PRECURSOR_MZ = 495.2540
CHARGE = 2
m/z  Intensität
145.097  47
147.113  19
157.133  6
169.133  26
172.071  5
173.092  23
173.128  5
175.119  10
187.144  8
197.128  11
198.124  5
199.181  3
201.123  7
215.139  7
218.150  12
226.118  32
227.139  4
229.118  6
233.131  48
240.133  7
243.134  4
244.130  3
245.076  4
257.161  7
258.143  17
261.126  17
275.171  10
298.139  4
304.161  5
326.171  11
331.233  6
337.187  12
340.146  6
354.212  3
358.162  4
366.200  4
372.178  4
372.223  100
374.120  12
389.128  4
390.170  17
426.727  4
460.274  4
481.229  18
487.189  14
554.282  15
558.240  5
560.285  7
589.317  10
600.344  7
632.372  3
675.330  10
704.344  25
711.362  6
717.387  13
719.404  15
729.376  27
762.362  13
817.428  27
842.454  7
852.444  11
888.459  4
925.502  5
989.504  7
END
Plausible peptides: {"M(ox)LEIDPQK": "99%"}
Mods: oxidation on M1
Chemical formula: C42H72N10O15S
Backbone bonds with an ion: 7 of 7
Protein: Acetyl-CoA acetyltransferase, mitochondrial (ACAT1, P24752)
Position in protein: 366-373
Neutral mass: 988.493 Da
Order taken from the database: none
Peak labels: 147.113: y1, 197.128: b2-CH4SO, 233.131: a2, 244.130: y4++, 257.161: y2-H2O, 258.143: y2-NH3, 261.126: b2, 275.171: y2, 326.171: b3-CH4SO, 354.212: y3-H2O, 358.162: int. EID, 372.223: y3, 390.170: b3, 554.282: b5-CH4SO, 711.362: y6-H2O, 729.376: y6, 842.454: y7

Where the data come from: Source species: Homo sapiens. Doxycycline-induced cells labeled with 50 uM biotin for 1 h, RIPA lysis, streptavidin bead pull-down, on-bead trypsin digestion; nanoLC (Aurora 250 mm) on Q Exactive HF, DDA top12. The sample: material: cells; extract: streptavidin pull-down of biotinylated proteins. The peptides result from digestion with trypsin. Data acquired on Q Exactive HF. Multiply charged fragments may be listed at their singly charged m/z, since the data were charge-deconvoluted.